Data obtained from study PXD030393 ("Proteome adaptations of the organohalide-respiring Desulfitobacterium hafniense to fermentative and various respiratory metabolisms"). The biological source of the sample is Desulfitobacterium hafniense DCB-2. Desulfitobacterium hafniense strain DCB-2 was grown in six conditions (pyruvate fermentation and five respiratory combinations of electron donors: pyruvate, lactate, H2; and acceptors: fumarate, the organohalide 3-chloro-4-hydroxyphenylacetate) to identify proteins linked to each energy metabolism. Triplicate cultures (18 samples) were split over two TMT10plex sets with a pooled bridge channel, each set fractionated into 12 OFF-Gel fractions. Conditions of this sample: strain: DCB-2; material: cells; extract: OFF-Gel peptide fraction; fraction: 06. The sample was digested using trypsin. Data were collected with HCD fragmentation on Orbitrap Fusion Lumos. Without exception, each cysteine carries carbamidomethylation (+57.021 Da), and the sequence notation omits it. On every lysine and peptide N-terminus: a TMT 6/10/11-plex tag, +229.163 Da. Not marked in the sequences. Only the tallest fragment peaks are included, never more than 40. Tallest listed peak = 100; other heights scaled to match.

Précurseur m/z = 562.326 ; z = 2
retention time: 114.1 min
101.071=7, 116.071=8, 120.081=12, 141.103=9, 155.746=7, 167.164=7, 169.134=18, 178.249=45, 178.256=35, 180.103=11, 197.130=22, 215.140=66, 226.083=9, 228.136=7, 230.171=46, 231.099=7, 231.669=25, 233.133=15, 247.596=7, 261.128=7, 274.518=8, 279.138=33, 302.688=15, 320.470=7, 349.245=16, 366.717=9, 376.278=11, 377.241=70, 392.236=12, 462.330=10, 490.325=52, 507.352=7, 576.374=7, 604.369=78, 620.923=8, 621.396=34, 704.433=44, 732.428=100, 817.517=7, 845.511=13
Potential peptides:
1. FINQIM[+15.9949]L | 98%
Elemental formula: C49[13C]4H87N10[15N]O13S
Bonds covered: 5 of 6
Protein match: Small ribosomal subunit protein uS7 (rpsG, B8G1W2)
Measured neutral mass: 1122.637 Da
Cleavage: one end was not made by the enzyme
Order not shown by the fragments: M6-L7
Annotation:
101.07	Q immonium
120.08	F immonium
215.14	y(2)-CH4SO+
228.14	internal IN
230.17	tag ion
261.13	y(2)-H2O+
279.14	y(2)+
349.25	a(1)+
377.24	b(1)+
462.33	a(2)+
490.33	b(2)+
576.37	a(3)+
604.37	b(3)+
704.43	a(4)+
732.43	b(4)+
817.52	a(5)+
845.51	b(5)+